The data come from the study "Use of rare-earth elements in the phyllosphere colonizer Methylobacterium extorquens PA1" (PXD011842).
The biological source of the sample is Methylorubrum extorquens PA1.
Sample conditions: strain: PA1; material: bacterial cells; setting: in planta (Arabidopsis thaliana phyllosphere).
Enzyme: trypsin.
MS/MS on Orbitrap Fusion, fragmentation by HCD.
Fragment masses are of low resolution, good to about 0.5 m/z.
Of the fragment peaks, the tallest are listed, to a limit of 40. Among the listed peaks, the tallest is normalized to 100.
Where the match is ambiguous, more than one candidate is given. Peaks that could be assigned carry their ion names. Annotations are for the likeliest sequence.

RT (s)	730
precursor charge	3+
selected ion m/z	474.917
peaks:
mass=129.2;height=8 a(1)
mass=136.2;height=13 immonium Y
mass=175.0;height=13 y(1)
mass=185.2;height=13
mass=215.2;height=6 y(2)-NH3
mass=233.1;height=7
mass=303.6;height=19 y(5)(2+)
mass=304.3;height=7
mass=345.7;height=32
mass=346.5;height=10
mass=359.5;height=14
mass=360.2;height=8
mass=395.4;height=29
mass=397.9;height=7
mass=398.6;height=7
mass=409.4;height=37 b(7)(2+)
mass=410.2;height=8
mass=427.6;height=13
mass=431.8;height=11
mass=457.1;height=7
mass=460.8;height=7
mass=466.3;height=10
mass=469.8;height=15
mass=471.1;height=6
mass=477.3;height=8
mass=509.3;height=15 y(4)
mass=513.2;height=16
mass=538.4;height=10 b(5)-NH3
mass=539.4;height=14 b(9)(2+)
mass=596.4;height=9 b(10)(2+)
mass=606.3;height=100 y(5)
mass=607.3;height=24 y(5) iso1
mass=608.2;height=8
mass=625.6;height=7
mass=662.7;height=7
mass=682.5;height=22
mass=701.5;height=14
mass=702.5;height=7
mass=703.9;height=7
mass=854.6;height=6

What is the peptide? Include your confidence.
RRGGQYVPYNGR
Conf.: 99%

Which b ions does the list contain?
b7, b9 and b10.

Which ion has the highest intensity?
The peak at m/z 606.3 is assigned to y(5), which represents the last 5 residues (PYNGR), charge 1+.

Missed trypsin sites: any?
Uncut after R1 and R2; total 2.

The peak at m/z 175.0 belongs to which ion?
For m/z 175.0, the assignment is y(1): the last residue (R), charge 1+.